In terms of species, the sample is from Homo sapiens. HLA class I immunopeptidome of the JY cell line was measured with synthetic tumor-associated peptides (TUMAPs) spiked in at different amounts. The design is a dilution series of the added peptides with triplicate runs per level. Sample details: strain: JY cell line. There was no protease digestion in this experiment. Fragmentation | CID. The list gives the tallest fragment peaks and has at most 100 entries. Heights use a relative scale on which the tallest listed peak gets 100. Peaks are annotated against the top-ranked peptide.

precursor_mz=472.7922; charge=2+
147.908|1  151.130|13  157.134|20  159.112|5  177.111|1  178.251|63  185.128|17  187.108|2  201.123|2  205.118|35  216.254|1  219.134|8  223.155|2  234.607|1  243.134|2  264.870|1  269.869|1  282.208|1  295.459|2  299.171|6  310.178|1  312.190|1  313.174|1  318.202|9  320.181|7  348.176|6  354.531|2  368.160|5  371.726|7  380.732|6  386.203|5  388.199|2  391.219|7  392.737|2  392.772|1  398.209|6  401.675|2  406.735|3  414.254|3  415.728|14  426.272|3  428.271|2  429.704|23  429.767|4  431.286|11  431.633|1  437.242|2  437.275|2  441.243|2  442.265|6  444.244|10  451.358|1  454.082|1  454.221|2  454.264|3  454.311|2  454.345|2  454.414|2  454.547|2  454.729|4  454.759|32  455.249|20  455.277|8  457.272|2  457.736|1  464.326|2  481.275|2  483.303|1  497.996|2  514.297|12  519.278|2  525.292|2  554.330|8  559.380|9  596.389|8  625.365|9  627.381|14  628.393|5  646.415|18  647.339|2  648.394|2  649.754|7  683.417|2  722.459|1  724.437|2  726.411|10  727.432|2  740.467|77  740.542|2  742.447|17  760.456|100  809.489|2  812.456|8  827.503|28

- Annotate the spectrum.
  205.118 y_2 +SV; 318.202 y_3 +L; 431.286 y_4 +I; 559.380 y_5 +K; 646.415 y_6 +S; 760.456 y_7 +N; 380.732 y_7++; 437.275 y_8++ +L; 185.128 b_2 +AL; 299.171 b_3 +N; 386.203 b_4 +S; 514.297 b_5 +K; 627.381 b_6 +I; 740.467 b_7 +L; 827.503 b_8 +S; 414.254 b_8++; 187.108 y_2-H2O; 742.447 y_7-H2O; 371.726 y_7-H2O++; 428.271 y_8-H2O++; 722.459 b_7-H2O; 809.489 b_8-H2O; 157.134 a_2; 201.123 int(LS)

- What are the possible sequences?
  ALNSKILSV
Match confidence: 99%
Probable second peptide in the scan: ALIQQATTV (2+, m/z 472.77): 219.134 y_2; 320.181 y_3; 391.219 y_4; 426.272 b_4; 519.278 y_5; 554.330 b_5; 625.365 b_6; 647.339 y_6; 726.411 b_7